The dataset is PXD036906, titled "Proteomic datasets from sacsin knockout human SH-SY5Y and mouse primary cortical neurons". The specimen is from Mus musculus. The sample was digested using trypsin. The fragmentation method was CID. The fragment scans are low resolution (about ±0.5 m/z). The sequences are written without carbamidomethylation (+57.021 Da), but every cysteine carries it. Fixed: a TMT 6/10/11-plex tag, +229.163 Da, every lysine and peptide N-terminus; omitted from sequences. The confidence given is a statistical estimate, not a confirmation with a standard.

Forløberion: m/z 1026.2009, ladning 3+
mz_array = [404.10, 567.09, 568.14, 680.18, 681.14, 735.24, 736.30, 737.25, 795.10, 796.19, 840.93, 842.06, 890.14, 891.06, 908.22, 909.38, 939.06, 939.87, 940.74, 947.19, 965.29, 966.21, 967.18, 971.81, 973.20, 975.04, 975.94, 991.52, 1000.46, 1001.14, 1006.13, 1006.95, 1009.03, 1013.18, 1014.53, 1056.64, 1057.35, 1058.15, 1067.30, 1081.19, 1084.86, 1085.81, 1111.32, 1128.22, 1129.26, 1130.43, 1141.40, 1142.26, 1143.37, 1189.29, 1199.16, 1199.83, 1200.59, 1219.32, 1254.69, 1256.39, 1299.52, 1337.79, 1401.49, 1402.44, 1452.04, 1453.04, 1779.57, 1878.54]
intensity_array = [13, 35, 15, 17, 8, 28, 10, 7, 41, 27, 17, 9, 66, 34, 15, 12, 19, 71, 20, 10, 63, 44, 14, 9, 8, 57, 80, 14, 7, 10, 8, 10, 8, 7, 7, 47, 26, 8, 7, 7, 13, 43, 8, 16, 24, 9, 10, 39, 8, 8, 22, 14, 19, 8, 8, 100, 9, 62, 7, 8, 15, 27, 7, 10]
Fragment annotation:
404.10: y3
567.09: y4
568.14: y4 13C
680.18: y5
681.14: y5 13C
735.24: b5
736.30: b5 13C
795.10: y6
796.19: y6 13C
890.14: b15^2+
908.22: y7
939.87: b16^2+
965.29: y8
966.21: y8 13C
975.04: b17^2+
1056.64: b18^2+
1084.86: b19^2+
1111.32: y9-NH3
1141.40: b20^2+
1199.16: b21^2+
1401.49: b24^2+
1452.04: b25^2+
Best match: GIYTAPSGLESTCLVVAYGLDIYQTR
Chance of being right: 90%
Modifications: only the fixed ones | Formula: C135[13C]4H219N32[15N]O43S | Backbone bonds with an ion: 12 of 25 | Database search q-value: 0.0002 | Measured neutral mass: 3075.581 Da